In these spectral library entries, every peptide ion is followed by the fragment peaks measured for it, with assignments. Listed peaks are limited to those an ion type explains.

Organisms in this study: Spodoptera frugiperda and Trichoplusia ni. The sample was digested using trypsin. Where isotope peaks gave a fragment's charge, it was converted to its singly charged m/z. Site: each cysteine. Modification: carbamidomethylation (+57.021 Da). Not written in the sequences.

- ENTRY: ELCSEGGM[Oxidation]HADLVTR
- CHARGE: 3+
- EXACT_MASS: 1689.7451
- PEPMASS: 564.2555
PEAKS
Peak: 110.072 / 72 <immonium H>
Peak: 133.043 / 98 <immonium C(cam)>
Peak: 158.093 / 16 <y1-NH3>
Peak: 175.119 / 100 <y1>
Peak: 215.139 / 74 <a2>
Peak: 225.123 / 30 <b2-H2O>
Peak: 276.166 / 13 <y2>
Peak: 375.234 / 11 <y3>
Peak: 385.154 / 17 <b3-H2O>
Peak: 488.320 / 31 <y4>
Peak: 603.346 / 23 <y5>
Peak: 674.382 / 31 <y6>
Peak: 811.442 / 65 <y7>
Peak: 1008.522 / 60 <y10-CH4SO>
Peak: 1015.490 / 37 <y9>
Peak: 1072.520 / 40 <y10>
Peak: 1137.559 / 15 <y11-CH4SO>
Peak: 1183.550 / 12 <y11-H2O>
Peak: 1224.596 / 38 <y12-CH4SO>
Peak: 1288.594 / 24 <y12>
Peak: 1384.628 / 16 <y13-CH4SO>
P(correct): 99%

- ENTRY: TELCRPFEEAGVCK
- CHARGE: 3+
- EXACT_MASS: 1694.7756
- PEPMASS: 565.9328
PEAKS
Peak: 120.081 / 18 <immonium F>
Peak: 129.103 / 62 <y1-H2O>
Peak: 130.087 / 29 <y1-NH3>
Peak: 133.043 / 30 <immonium C(cam)>
Peak: 147.113 / 39 <y1>
Peak: 203.103 / 100 <a2>
Peak: 213.087 / 9 <b2-H2O>
Peak: 231.098 / 54 <b2>
Peak: 289.134 / 13 <y2-H2O>
Peak: 290.117 / 13 <y2-NH3>
Peak: 307.144 / 74 <y2>
Peak: 406.212 / 5 <y3>
Peak: 430.223 / 10 <int(LCR)>
Peak: 463.234 / 15 <y4>
Peak: 534.272 / 16 <y5>
Peak: 904.434 / 5 <b7>
Peak: 1036.476 / 9 <y9>
Peak: 1192.583 / 7 <y10>
Peak: 1352.610 / 21 <y11>
Peak: 1465.693 / 43 <y12>
Peak: 1594.737 / 10 <y13>
P(correct): 99%

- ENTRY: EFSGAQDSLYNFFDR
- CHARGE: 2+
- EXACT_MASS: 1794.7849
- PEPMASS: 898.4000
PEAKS
Peak: 120.081 / 89 <immonium F>
Peak: 129.066 / 10 <int(GA)>
Peak: 136.076 / 13 <immonium Y>
Peak: 145.061 / 17 <int(SG)>
Peak: 158.092 / 7 <y1-NH3>
Peak: 175.119 / 94 <y1>
Peak: 198.087 / 5 <int(SGA-H2O)>
Peak: 200.103 / 14 <int(AQ)>
Peak: 201.123 / 8 <int(SL)>
Peak: 216.098 / 22 <int(SGA)>
Peak: 235.106 / 6 <int(FS)>
Peak: 244.093 / 14 <int(QD)>
Peak: 249.123 / 72 <a2>
Peak: 257.124 / 6 <int(GAQ)>
Peak: 259.109 / 28 <b2-H2O>
Peak: 277.116 / 27 <b2>
Peak: 290.146 / 21 <y2>
Peak: 344.157 / 7 <int(SGAQ)>
Peak: 346.141 / 27 <b3-H2O>
Peak: 372.151 / 8 <int(GAQD)>
Peak: 403.160 / 37 <b4-H2O>
Peak: 437.215 / 28 <y3>
Peak: 474.198 / 19 <b5-H2O>
Peak: 584.283 / 30 <y4>
Peak: 681.297 / 10 <y5-NH3>
Peak: 698.325 / 50 <y5>
Peak: 861.386 / 83 <y6>
Peak: 974.471 / 36 <y7>
Peak: 1061.505 / 100 <y8>
Peak: 1176.532 / 90 <y9>
Peak: 1286.578 / 15 <y10-H2O>
Peak: 1287.565 / 27 <y10-NH3>
Peak: 1304.589 / 56 <y10>
Peak: 1375.632 / 18 <y11>
Peak: 1432.647 / 27 <y12>
Peak: 1519.681 / 31 <y13>
P(correct): 99%

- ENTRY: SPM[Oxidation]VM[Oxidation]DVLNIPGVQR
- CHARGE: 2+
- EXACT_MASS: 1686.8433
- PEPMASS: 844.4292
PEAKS
Peak: 157.097 / 15 <a2>
Peak: 175.119 / 14 <y1>
Peak: 185.092 / 8 <b2>
Peak: 268.129 / 13 <b3-CH4SO>
Peak: 303.178 / 7 <y2>
Peak: 328.187 / 100 <int(DVL)>
Peak: 332.127 / 13 <b3>
Peak: 344.163 / 7 <int(PM[Oxidation]V)>
Peak: 362.138 / 7 <int(VM[Oxidation]D)>
Peak: 403.202 / 9 <a4>
Peak: 431.195 / 14 <b4>
Peak: 459.268 / 6 <y4>
Peak: 539.297 / 10 <y5-NH3>
Peak: 556.321 / 97 <y5>
Peak: 669.406 / 15 <y6>
Peak: 693.259 / 5 <b6>
Peak: 896.531 / 45 <y8>
Peak: 995.601 / 23 <y9>
Peak: 1110.627 / 29 <y10>
Peak: 1193.664 / 33 <y11-CH4SO>
Peak: 1257.662 / 12 <y11>
Peak: 1292.735 / 23 <y12-CH4SO>
Peak: 1356.731 / 5 <y12>
Peak: 1536.821 / 5 <y14-CH4SO>
P(correct): 99%

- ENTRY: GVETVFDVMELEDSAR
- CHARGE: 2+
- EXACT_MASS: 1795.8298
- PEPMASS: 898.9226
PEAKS
Peak: 120.081 / 12 <immonium F>
Peak: 129.102 / 56 <a2>
Peak: 157.097 / 49 <b2>
Peak: 158.092 / 3 <y1-NH3>
Peak: 173.128 / 11 <int(TV-CO)>
Peak: 175.119 / 19 <y1>
Peak: 183.113 / 3 <int(TV-H2O)>
Peak: 201.123 / 9 <int(TV)>
Peak: 203.103 / 3 <int(ET-CO)>
Peak: 213.087 / 34 <int(ET-H2O)>
Peak: 229.116 / 3 <int(VE)>
Peak: 231.097 / 9 <int(ET)>
Peak: 246.156 / 5 <y2>
Peak: 258.144 / 6 <a3>
Peak: 261.089 / 4 <int(ME)>
Peak: 263.103 / 4 <int(FD)>
Peak: 286.140 / 16 <b3>
Peak: 312.155 / 16 <int(VET-H2O)>
Peak: 330.165 / 4 <int(VET)>
Peak: 333.188 / 50 <y3>
Peak: 362.171 / 9 <int(VFD)>
Peak: 369.177 / 54 <b4-H2O>
Peak: 374.172 / 3 <int(MEL)>
Peak: 387.187 / 21 <b4>
Peak: 448.215 / 18 <y4>
Peak: 458.262 / 5 <a5>
Peak: 463.217 / 2 <int(TVFD)>
Peak: 468.246 / 20 <b5-H2O>
Peak: 486.257 / 6 <b5>
Peak: 574.247 / 3 <y10-NH3^2+>
Peak: 577.257 / 12 <y5>
Peak: 673.314 / 4 <y6-NH3>
Peak: 690.341 / 23 <y6>
Peak: 801.372 / 5 <y7-H2O>
Peak: 819.384 / 21 <y7>
Peak: 950.423 / 47 <y8>
Peak: 1031.477 / 5 <y9-H2O>
Peak: 1049.492 / 41 <y9>
Peak: 1147.495 / 3 <y10-NH3>
Peak: 1164.519 / 43 <y10>
Peak: 1293.576 / 3 <y11-H2O>
Peak: 1311.588 / 100 <y11>
Peak: 1410.655 / 17 <y12>
Peak: 1511.705 / 10 <y13>
P(correct): 99%

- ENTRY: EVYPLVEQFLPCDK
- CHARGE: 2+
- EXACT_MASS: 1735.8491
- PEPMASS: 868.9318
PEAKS
Peak: 120.081 / 5 <immonium F>
Peak: 129.102 / 10 <y1-H2O>
Peak: 130.087 / 3 <y1-NH3>
Peak: 136.076 / 55 <immonium Y>
Peak: 147.113 / 5 <y1>
Peak: 183.149 / 29 <int(PL-CO)>
Peak: 201.123 / 41 <a2>
Peak: 211.109 / 8 <b2-H2O>
Peak: 211.144 / 31 <int(PL)>
Peak: 229.118 / 35 <b2>
Peak: 233.129 / 4 <int(YP-CO)>
Peak: 261.123 / 6 <int(YP)>
Peak: 262.140 / 8 <y2>
Peak: 310.212 / 13 <int(PLV)>
Peak: 357.175 / 7 <int(VEQ)>
Peak: 373.117 / 12 <int(PCD)>
Peak: 374.208 / 5 <int(YPL)>
Peak: 387.166 / 5 <int(EQF-H2O)>
Peak: 405.179 / 5 <int(EQF)>
Peak: 422.171 / 10 <y3>
Peak: 439.256 / 12 <int(PLVE)>
Peak: 471.222 / 4 <b4-H2O>
Peak: 501.212 / 6 <y4-H2O>
Peak: 519.223 / 100 <y4>
Peak: 567.315 / 9 <int(PLVEQ)>
Peak: 584.307 / 4 <b5-H2O>
Peak: 602.320 / 3 <b5>
Peak: 614.300 / 2 <y5-H2O>
Peak: 632.307 / 14 <y5>
Peak: 714.383 / 10 <int(PLVEQF)>
Peak: 779.376 / 10 <y6>
Peak: 890.409 / 5 <y7-NH3>
Peak: 907.435 / 7 <y7>
Peak: 1018.474 / 4 <y8-H2O>
Peak: 1036.476 / 18 <y8>
Peak: 1135.546 / 16 <y9>
Peak: 1248.631 / 6 <y10>
Peak: 1345.682 / 22 <y11>
Peak: 1508.742 / 3 <y12>
P(correct): 99%